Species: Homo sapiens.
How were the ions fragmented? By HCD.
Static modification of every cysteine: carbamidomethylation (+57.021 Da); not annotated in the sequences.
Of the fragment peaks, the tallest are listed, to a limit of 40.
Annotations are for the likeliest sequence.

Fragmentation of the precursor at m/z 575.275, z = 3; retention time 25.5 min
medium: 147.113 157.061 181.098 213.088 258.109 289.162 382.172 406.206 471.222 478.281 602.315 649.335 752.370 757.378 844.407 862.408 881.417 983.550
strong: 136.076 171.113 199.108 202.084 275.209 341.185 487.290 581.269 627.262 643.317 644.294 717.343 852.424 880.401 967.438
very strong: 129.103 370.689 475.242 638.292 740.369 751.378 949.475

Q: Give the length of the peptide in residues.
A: 14 amino acid residues.

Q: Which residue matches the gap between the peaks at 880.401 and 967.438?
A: With a residue mass of 87.032, serine (S) matches the gap of 87.037.

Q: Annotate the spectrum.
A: 147.113 -> y1 +K, 275.209 -> y2 +K, 487.290 -> y4 +PD, 602.315 -> y5 +D, 717.343 -> y6 +D, 880.401 -> y7 +Y, 967.438 -> y8 +S, 644.294 -> b5, 757.378 -> b6 +L, 844.407 -> b7 +S, 129.103 -> y1-18, 627.262 -> b5-17, 862.408 -> prec(2+), 341.185 -> int PDK, 136.076 -> imm. Y

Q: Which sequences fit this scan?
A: KEEEQLSYDDPDKK - 0.99

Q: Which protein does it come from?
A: Intraflagellar transport protein 70B (IFT70B, Q8N4P2), residues 526 to 539.